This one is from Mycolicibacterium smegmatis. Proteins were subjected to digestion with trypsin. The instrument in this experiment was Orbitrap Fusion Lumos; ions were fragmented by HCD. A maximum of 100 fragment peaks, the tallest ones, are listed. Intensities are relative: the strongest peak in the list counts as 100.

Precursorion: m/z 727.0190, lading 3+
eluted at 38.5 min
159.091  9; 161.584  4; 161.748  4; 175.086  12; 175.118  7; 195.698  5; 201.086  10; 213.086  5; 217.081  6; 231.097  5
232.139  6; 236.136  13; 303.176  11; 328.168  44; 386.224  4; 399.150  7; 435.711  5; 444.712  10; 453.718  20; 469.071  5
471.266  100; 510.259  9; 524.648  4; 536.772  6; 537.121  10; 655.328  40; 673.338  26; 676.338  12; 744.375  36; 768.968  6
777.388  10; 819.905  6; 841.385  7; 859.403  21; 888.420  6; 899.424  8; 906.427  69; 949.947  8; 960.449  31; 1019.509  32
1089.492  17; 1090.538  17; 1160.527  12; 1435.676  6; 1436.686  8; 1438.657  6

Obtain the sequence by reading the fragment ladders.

Precursor m/z = 727.0190, charge = 3+, neutral mass = 2178.035 Da.

With water plus a proton (19.018) as the starting point, the y ladder from the C-terminus reads:
y1 175.118: +156.100 = R
y2 232.139: +57.021 = G
y3 303.176: +71.037 = A
y5 471.266: +168.090 = a gap that could be A + P
y ion 673.338: +202.072 = a gap that could be A + M, or D + S
y ion 744.375: +71.037 = A
y ion 859.403: +115.028 = D
y ion 960.449: +101.046 = T
y ion 1089.492: +129.043 = E
y ion 1160.527: +71.035 = A
From the last y ion to the whole peptide (MH+): 1018.52 = a gap that this step does not resolve

b fragments, read from the N-terminus, starting with one proton (1.007):
b ion 676.338: +675.331 = a gap that this step does not resolve
b ion 777.388: +101.050 = T
b ion 906.427: +129.039 = E
b ion 1019.509: +113.082 = L/I
b ion 1090.538: +71.029 = A

Together the steps give (675.331 Da)TELAETDA(202.072 Da)(168.090 Da)AGR, with each open stretch written as its mass. L stands for leucine or isoleucine, which have the same mass.

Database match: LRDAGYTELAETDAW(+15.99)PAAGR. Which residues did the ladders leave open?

LRDAGY weighs 675.334, for the gap of 675.331.
W(+15.99) weighs 202.074, for the gap of 202.072.
PA weighs 168.090, for the gap of 168.090.
The whole peptide comes to 2178.034 Da, against 2178.035 measured.

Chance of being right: 0.90
Ions assigned:
159.09  immonium W
175.12  y1
201.09  int(AE)
213.09  int(TE-H2O)
217.08  int(TD)
231.10  int(TE)
232.14  y2
236.14  y5(2+)
303.18  y3
444.71  b8-H2O(2+)
453.72  b8(2+)
471.27  y5
510.26  b9(2+)
536.77  b10-H2O(2+)
673.34  y6
676.34  b6
744.38  y7
777.39  b7
841.39  y8-H2O
859.40  y8
888.42  b8-H2O
906.43  b8
960.45  y9
1019.51  b9
1089.49  y10
1090.54  b10
1160.53  y11
1435.68  b13
1436.69  b13 iso1